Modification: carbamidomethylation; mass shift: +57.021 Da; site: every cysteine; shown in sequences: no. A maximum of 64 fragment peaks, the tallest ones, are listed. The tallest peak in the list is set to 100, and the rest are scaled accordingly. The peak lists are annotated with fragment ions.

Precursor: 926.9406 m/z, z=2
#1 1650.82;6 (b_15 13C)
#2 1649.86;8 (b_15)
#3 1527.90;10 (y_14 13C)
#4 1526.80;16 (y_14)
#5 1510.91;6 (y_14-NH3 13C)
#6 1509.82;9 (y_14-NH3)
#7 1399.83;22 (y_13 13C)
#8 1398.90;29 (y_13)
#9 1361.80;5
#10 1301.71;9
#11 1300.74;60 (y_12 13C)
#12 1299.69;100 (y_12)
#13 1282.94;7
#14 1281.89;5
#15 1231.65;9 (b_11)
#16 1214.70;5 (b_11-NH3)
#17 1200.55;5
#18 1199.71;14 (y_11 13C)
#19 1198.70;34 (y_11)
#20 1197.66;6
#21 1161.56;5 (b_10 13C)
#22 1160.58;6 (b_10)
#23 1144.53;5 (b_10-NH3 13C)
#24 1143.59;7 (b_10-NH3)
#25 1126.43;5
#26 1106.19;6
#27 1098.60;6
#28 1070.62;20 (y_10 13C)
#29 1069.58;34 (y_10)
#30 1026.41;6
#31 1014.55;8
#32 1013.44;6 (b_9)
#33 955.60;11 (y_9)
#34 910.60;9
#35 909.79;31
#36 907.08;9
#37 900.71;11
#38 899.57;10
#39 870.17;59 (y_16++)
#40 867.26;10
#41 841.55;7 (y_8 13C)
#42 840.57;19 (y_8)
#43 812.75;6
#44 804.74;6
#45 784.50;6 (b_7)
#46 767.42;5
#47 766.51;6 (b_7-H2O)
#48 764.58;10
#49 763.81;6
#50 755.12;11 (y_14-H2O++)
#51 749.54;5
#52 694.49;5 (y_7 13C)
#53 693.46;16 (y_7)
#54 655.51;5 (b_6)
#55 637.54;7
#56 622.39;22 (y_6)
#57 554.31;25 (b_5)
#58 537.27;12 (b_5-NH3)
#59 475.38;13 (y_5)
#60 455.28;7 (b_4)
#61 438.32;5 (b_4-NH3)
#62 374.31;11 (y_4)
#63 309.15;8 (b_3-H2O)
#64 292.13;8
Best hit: NPDQVTENDFAFTGLGK 99%
Modifications: none
Molecular formula: C81H121N21O29
Backbone bonds with an ion: 13 of 16
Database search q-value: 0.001
Taxon: Arabidopsis thaliana

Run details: Species of origin: Arabidopsis thaliana. Proteolytic enzyme: trypsin. The mass spectrometer used for acquisition was LTQ Orbitrap Velos. Fragment masses are of low resolution, good to about 0.5 m/z.